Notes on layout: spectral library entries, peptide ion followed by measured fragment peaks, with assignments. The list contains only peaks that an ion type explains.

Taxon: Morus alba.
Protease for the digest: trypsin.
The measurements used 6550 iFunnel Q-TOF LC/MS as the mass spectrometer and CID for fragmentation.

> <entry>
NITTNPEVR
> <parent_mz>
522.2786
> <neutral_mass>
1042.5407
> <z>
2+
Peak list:
[87.054,5] a1
[175.119,14] y1
[200.138,100] a2
[228.133,33] b2
[311.174,7] b3-18
[329.177,8] b3
[500.276,14] y4
[513.265,10] precursor-18^2
[513.772,11] precursor-17^2
[614.324,6] y5
[715.370,12] y6
[816.422,43] y7
Certainty: 99%

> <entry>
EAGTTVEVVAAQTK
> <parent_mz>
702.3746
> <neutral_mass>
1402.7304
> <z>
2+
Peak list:
[84.044,41] E-18 immonium
[183.076,34] b2-18
[201.086,39] b2
[248.158,28] y2
[341.146,47] b4-18
[359.187,13] y3-17
[376.218,24] y3
[447.254,84] y4
[460.201,17] b5
[518.294,55] y5
[599.348,20] y6-18
[617.361,89] y6
[670.308,15] b7-18
[693.362,42] precursor-18^2
[716.427,39] y7
[845.474,100] y8
[868.436,15] b9-18
[886.447,19] b9
[939.472,21] b10-18
[944.533,56] y9
[1045.595,26] y10
Certainty: 99%